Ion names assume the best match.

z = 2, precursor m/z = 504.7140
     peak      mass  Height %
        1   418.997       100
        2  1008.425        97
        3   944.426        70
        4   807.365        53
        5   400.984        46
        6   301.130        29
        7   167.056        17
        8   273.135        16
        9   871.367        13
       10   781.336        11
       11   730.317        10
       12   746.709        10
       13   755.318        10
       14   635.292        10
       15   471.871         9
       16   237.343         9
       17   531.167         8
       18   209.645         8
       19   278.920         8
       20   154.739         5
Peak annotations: 1008.43 prec; 807.37 y6-CH4SO; 301.13 b2; 273.14 a2; 871.37 y6
Suggested sequence: HYEEQM(ox)R
Confidence: 90%
Also possible: nothing close
Calculated monoisotopic mass: 1007.4131 Da; Intensity explained: 39%; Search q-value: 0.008; Protein match: Traf2 and NCK-interacting protein kinase (Tnik, P83510); Location: 426-432; Order taken from the database: E3-R7

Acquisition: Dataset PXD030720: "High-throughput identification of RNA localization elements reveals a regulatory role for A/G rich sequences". The sample analysed here came from Mus musculus. Recorded for this sample: material: RNA pull-down eluate from differentiated neuronal cell lysate; extract: desthiobiotinylated RNA affinity purification. The proteins had been digested by trypsin. Acquisition was done on Q Exactive HF. The software merged each recognised isotope cluster into one peak at charge 1.